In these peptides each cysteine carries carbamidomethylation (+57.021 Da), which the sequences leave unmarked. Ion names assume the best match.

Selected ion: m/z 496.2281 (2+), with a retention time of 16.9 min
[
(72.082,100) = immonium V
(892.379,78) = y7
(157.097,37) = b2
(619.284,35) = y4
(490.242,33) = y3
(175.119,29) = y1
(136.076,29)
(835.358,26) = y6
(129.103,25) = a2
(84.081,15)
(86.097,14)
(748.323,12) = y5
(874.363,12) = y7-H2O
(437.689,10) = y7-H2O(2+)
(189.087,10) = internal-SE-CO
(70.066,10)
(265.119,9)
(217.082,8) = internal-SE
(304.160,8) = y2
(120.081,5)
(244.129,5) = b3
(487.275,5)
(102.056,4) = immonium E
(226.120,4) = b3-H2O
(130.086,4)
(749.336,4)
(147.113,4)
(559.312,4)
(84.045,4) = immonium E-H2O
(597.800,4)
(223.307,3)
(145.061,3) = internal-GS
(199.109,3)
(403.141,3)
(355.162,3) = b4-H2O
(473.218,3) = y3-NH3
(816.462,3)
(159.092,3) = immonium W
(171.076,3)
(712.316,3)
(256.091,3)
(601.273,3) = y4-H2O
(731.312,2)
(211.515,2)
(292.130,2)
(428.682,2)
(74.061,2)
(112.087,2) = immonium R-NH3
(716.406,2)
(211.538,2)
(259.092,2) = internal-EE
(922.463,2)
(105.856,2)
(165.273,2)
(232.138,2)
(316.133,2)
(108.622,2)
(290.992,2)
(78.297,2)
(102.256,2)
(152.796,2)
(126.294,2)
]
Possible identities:
* VGSEEWER (prob. 0.99)
PTMs: none | Formula: C42H62N12O16 | Calculated mass: 990.4407 Da | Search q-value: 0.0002

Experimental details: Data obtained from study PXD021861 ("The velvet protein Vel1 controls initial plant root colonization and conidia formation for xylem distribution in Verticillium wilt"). The sample comes from Verticillium dahliae JR2. Sample details: strain: JR2; material: vegetative mycelium; medium: potato dextrose medium; time: 72 h growth; extract: GFP-Trap affinity pull-down eluate. Protein cleavage by trypsin. Setup: Q Exactive HF, HCD.